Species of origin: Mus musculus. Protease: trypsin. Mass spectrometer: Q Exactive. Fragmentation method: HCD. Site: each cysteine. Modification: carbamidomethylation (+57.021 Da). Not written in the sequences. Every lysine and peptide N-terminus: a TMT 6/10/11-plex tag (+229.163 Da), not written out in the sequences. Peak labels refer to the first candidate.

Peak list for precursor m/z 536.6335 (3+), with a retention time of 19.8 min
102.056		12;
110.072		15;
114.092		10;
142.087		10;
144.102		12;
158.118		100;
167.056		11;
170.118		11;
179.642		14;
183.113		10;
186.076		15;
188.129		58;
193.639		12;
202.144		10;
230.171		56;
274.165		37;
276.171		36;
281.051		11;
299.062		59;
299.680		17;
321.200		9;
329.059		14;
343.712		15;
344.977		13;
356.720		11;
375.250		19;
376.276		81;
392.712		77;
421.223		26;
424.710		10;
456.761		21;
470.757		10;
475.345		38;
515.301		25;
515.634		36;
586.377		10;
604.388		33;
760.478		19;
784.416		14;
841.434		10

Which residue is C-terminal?
Lysine, written K.

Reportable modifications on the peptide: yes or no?
Yes. On the peptide: oxidation on M2.

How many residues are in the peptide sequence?
The peptide is 10 residues long.

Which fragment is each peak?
[(376.28, "y1 +K"), (475.35, "y2 +V"), (604.39, "y3 +E"), (760.48, "y5 +GV"), (193.64, "b1 2+ +R"), (424.71, "b5 2+"), (586.38, "y3-H2O"), (515.30, "b2-H2O"), (784.42, "b5-CH4SO"), (841.43, "b6-CH4SO"), (102.06, "Imm-E"), (230.17, "tag ion")]

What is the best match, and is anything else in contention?
RM[Oxidation]EADGVEVK
Confidence: 99%
Could also be: n/a

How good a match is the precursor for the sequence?
The m/z calculates to 536.6324, so the error is +2.0 ppm.

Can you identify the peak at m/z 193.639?
m/z 193.639 corresponds to b1 2+, i.e. the first residue (R), charge 2+.